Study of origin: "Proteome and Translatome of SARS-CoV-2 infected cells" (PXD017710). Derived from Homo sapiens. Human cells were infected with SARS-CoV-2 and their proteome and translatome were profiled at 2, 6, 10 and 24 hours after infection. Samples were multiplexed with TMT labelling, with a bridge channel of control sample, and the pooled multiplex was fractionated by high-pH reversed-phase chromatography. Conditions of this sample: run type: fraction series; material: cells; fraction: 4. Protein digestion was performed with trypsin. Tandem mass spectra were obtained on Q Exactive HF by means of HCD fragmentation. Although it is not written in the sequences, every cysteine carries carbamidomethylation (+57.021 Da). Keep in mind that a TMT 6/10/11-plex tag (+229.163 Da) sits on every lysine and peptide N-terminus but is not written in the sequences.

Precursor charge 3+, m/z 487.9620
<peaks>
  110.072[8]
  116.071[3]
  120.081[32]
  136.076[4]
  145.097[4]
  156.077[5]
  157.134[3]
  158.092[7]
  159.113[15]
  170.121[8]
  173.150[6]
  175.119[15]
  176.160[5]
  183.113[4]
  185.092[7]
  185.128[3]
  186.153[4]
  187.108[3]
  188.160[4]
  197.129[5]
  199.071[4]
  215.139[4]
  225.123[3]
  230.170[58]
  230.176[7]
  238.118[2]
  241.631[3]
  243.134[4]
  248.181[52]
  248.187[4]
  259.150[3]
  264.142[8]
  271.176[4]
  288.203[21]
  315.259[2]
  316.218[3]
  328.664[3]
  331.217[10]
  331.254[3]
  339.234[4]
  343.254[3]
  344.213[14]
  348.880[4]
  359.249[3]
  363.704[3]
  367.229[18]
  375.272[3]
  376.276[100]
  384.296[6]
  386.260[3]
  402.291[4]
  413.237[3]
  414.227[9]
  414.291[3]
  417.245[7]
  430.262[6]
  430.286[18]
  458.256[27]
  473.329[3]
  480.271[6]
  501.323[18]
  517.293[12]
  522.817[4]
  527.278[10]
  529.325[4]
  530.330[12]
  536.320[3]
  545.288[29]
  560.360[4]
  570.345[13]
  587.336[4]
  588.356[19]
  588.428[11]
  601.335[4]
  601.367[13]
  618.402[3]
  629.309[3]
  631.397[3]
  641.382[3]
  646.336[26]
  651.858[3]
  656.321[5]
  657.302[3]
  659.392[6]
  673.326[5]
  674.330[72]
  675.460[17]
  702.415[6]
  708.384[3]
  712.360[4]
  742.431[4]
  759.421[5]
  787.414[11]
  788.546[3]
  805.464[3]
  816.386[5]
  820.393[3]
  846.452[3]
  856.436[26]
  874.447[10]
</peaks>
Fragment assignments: 376.276: y1+ +K, 588.428: y3+ +VL, 675.460: y4+ +S, 788.546: y5+ +L, 344.213: b1+ +N, 458.256: b2+ +N, 545.288: b3+ +S, 674.330: b4+ +E, 787.414: b5+ +L, 874.447: b6+ +S, 359.249: y1-NH3+, 386.260: y5-NH3++, 527.278: b3-H2O+, 656.321: b4-H2O+, 657.302: b4-NH3+, 856.436: b6-H2O+, 316.218: a1+, 430.262: a2+, 517.293: a3+, 646.336: a4+, 759.421: a5+, 846.452: a6+, 230.170: tag ion
Likeliest peptide: NNSELSVLK
Assignment confidence: very high
Formula: C58[13C]8H114N14[15N]2O20 | Intensity explained: 47% | Bonds covered: 7 of 8 | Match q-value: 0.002 | Protein's organism: Homo sapiens | Measured neutral mass: 1460.864 Da